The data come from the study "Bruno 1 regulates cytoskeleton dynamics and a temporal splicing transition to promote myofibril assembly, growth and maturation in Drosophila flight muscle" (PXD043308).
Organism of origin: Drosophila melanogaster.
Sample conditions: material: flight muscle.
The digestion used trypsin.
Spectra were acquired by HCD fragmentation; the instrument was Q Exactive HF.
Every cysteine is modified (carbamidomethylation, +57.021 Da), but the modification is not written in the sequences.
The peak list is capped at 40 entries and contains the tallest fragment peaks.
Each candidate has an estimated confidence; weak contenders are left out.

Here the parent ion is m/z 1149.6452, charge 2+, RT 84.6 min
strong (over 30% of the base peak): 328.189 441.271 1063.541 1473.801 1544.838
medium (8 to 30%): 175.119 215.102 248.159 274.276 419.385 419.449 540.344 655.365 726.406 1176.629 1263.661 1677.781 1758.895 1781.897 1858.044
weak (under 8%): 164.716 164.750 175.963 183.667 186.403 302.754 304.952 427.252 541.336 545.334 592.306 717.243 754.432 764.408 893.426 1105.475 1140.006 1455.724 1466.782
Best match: DVLLVDVAPLSLGIETAGGVMTK, probability 90%
Mods: none
Molecular formula: C102H176N24O33S
Calculated mass: 2297.2552 Da
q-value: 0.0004
Order not shown by the fragments: D1-V2, P9-L10, G13-I14, T16-A17, G18-M21, T22-K23
Interpreted peaks: 215.102 b2, 248.159 y2, 328.189 b3, 427.252 internal LVDV, 441.271 b4, 540.344 b5, 592.306 y6, 655.365 b6, 754.432 b7, 764.408 y8, 893.426 y9, 1063.541 y11, 1176.629 y12, 1263.661 y13, 1473.801 y15, 1544.838 y16